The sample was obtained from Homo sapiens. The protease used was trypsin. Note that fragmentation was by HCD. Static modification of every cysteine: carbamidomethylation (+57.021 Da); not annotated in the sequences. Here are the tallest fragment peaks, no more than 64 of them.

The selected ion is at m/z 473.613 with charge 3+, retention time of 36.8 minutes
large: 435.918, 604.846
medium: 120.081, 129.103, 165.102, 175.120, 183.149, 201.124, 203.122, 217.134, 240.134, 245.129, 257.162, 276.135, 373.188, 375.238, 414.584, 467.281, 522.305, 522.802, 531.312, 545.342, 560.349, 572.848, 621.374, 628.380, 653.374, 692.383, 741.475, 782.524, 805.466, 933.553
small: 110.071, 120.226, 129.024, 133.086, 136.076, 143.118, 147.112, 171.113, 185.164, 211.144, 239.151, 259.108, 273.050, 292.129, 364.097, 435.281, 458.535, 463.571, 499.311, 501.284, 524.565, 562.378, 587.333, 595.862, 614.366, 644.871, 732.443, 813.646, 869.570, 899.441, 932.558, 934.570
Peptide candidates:
1) LPFQKLM[Oxidation]GISIR - 0.99
Elemental formula: C65H111N17O16S
Cleavages seen: 9 of 11
Protein: Thyroglobulin (TG, P01266)
Position in protein: 1968-1979
Taxon: Homo sapiens
Observed mass: 1417.817 Da
Order not fixed by the main ion series: G8-I9, S10-I11
Fragment assignments: 120.081 Imm-F | 143.118 internal GI-CO | 171.113 internal GI | 175.120 y1 | 183.149 a2 | 201.124 internal IS | 211.144 b2 | 217.134 internal PF-CO | 245.129 internal PF | 257.162 internal QK | 276.135 internal FQ | 373.188 internal PFQ | 375.238 y3 | 435.281 y8-CH4SO^2 | 435.918 y11^3 | 467.281 y8^2 | 499.311 y9-CH4SO^2 | 501.284 internal PFQK | 522.305 y9-H2O^2 | 522.802 b9^2 | 531.312 y9^2 | 545.342 y5 | 572.848 y10-CH4SO^2 | 604.846 y10^2 | 614.366 b5 | 621.374 y11-CH4SO^2 | 628.380 y6-CH4SO | 653.374 y11^2 | 692.383 y6 | 805.466 y7 | 933.553 y8